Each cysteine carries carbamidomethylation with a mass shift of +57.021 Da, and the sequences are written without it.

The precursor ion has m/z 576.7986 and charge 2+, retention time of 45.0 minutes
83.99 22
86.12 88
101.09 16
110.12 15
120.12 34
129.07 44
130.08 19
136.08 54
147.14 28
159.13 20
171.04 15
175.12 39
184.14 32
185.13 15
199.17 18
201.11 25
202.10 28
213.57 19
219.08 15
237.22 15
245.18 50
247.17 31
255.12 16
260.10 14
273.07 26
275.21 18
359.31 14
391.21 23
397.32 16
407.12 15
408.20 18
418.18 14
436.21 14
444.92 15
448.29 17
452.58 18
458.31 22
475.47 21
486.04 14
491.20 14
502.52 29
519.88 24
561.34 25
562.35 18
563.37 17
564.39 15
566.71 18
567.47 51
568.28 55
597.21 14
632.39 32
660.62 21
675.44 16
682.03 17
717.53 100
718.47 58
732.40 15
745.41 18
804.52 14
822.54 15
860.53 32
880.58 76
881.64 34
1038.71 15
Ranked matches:
1. GSGAYGVSDVLK: secure, 99%
Elemental formula: C50H81N13O18
Calculated mass: 1151.5823 Da
Error: +0.3 ppm
Intensity explained: 47%
Cleavages seen: 7 of 11
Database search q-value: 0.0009
Source protein: RRM domain-containing protein (TGME49_208350, A0A125YXM8)
Position in protein: 296-307
Precursor neutral mass: 1151.583 Da
Ions assigned:
83.99 22 n/a
86.12 88 imm. L/I
101.09 16 n/a
110.12 15 n/a
120.12 34 n/a
129.07 44 y(1)-H2O
130.08 19 n/a
136.08 54 imm. Y
147.14 28 y(1)
159.13 20 n/a
171.04 15 n/a
175.12 39 n/a
184.14 32 b(3)-H2O
185.13 15 n/a
199.17 18 n/a
201.11 25 n/a
202.10 28 b(3)
213.57 19 n/a
219.08 15 n/a
237.22 15 n/a
245.18 50 a(4)
247.17 31 n/a
255.12 16 b(4)-H2O
260.10 14 y(2)
273.07 26 b(4)
275.21 18 n/a
359.31 14 y(3)
391.21 23 n/a
397.32 16 n/a
407.12 15 n/a
408.20 18 a(5)
418.18 14 b(5)-H2O
436.21 14 b(5)
444.92 15 n/a
448.29 17 n/a
452.58 18 n/a
458.31 22 n/a
475.47 21 n/a
486.04 14 n/a
491.20 14 n/a
502.52 29 n/a
519.88 24 n/a
561.34 25 y(5)
562.35 18 n/a
563.37 17 n/a
564.39 15 n/a
566.71 18 n/a
567.47 51 n/a
568.28 55 parent-H2O++
597.21 14 n/a
632.39 32 n/a
660.62 21 n/a
675.44 16 n/a
682.03 17 n/a
717.53 100 y(7)
718.47 58 y(7) M+1
732.40 15 n/a
745.41 18 n/a
804.52 14 n/a
822.54 15 n/a
860.53 32 n/a
880.58 76 y(8)
881.64 34 y(8) M+1
1038.71 15 n/a

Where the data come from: Sample: Toxoplasma gondii. The protease used was trypsin. The instrument was Orbitrap Eclipse. Low-resolution MS/MS; allow 0.5 m/z on fragment masses.